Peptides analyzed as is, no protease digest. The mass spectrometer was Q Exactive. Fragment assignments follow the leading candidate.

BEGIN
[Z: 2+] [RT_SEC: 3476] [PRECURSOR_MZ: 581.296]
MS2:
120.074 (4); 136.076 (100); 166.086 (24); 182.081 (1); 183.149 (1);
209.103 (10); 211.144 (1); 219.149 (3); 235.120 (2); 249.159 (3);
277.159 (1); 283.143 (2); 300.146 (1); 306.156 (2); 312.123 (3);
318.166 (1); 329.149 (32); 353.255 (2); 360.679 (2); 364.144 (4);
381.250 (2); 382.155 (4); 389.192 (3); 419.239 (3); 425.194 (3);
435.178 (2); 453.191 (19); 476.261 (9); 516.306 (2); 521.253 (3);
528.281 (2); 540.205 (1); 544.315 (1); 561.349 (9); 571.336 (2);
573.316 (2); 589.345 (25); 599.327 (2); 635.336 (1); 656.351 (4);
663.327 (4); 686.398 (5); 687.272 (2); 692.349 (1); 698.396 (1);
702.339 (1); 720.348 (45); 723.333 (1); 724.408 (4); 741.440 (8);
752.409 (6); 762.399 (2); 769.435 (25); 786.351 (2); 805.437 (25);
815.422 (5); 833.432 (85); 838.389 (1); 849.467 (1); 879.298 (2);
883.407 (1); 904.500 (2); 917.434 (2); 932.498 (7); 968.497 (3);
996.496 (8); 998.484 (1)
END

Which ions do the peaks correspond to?
166.086: y_1, 329.149: y_2, 382.155: b_3, 453.191: b_4, 663.327: b_6, 720.348: b_7, 360.679: b_7²⁺, 833.432: b_8, 996.496: b_9, 364.144: b_3-H2O, 389.192: b_4-CH4SO, 435.178: b_4-H2O, 599.327: b_6-CH4SO, 656.351: b_7-CH4SO, 702.339: b_7-H2O, 769.435: b_8-CH4SO, 815.422: b_8-H2O, 932.498: b_9-CH4SO, 425.194: a_4, 635.336: a_6, 692.349: a_7, 805.437: a_8, 968.497: a_9, 183.149: int(PI-CO), 209.103: int(HA), 211.144: int(PI), 235.120: int(PH), 306.156: int(PHA), 381.250: int(PIGL), 419.239: int(HAPI), 544.315: int(PIGLY), 573.316: int(PHAPIG), 136.076: imm. Y

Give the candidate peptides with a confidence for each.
{"M(ox)PHAPIGLYF": 0.99}

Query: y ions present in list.
y1 and y2.